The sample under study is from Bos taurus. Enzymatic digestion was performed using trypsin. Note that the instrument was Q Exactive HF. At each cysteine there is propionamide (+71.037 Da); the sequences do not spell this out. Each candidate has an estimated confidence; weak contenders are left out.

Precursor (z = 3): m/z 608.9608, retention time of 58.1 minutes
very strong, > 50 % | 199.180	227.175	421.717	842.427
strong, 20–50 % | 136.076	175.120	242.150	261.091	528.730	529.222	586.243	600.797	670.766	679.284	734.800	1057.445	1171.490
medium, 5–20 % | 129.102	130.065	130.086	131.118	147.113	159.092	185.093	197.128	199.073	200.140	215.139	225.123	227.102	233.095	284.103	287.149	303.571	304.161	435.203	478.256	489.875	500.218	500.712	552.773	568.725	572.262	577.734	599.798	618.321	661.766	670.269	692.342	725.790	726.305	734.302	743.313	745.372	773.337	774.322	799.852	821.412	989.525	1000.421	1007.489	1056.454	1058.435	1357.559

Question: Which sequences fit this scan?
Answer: LIIQWNGPESN[+0.9840]HMER - 85%; else LIIQWN[+0.9840]GPESNHMER - 10%
The peaks do not settle the modification site.

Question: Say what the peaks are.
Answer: imm W 159.092; y1 175.120; a2 199.180; internal-PE 227.102; b2 227.175; internal-ME-CO 233.095; internal-IQ 242.150; internal-ME 261.091; y2 304.161; y3 435.203; y8^2 500.712; y9^2 529.222; y4 572.262; y10-NH3^2 577.734; y10^2 586.243; y5-NH3 670.269; y11-NH3^2 670.766; y11^2 679.284; y12-H2O^2 734.302; y12-NH3^2 734.800; y12^2 743.313; y6 774.322; y13^2 799.852; y8 1000.421; y9 1057.445; y10 1171.490; y11 1357.559

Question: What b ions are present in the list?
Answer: b2.